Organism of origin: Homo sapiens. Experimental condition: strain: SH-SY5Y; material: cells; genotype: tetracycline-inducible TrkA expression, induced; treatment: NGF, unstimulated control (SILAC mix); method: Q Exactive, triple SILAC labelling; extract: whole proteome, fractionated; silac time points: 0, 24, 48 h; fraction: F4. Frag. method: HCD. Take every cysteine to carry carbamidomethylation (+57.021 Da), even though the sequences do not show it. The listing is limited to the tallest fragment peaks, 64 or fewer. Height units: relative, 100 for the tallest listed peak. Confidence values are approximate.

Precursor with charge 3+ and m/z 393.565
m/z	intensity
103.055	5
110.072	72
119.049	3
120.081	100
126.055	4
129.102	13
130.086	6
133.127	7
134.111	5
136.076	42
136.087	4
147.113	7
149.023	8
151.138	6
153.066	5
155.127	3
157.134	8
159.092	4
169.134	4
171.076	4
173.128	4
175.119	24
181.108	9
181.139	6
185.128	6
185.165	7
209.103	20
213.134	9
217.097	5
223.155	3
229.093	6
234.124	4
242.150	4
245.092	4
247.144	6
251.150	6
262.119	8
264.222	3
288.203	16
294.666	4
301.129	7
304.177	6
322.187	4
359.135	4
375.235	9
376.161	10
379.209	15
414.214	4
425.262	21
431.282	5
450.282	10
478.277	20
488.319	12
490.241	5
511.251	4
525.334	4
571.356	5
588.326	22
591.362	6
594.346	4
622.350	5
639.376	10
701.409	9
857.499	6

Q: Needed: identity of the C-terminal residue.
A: Arginine (R)

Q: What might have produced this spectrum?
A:
1) HALGVLYHLR, 0.99

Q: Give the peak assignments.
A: 110.072 (imm. H); 136.076 (imm. Y); 157.134 (int AL-CO); 175.119 (y1+); 181.108 (a2+); 185.128 (int AL); 209.103 (b2+); 213.134 (y3++); 223.155 (int HL-CO); 242.150 (int ALG); 251.150 (int HL); 288.203 (y2+); 294.666 (y4++); 301.129 (int YH); 304.177 (b3-H2O+); 322.187 (b3+); 379.209 (b4+); 414.214 (int LYH); 425.262 (y3+); 450.282 (a5+); 478.277 (b5+); 588.326 (y4+); 591.362 (b6+); 701.409 (y5+); 857.499 (y7+)

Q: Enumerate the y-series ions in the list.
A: y1, y2, y3, y4, y5 and y7.

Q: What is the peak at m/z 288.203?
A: It is y2+ at m/z 288.203: the last 2 residues (LR), charge 1+.